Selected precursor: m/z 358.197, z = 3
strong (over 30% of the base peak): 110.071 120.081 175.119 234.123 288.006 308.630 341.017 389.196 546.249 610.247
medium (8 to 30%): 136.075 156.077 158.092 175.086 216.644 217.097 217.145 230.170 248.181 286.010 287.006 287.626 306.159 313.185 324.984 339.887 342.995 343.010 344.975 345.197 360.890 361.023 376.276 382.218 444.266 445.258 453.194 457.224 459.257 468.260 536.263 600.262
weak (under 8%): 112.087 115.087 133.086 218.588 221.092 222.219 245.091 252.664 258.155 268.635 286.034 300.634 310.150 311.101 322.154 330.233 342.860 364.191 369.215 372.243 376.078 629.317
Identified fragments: none
Matches: unassigned
Observed mass: 1071.569 Da

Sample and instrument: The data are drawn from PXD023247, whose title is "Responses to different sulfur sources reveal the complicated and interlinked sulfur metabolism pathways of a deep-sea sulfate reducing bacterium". Origin (species): Oceanidesulfovibrio marinus. Experimental condition: run type: fraction series; strain: CS1; material: cells. The enzyme used for digestion was trypsin. Fragmentation: HCD; instrument: Q Exactive Plus.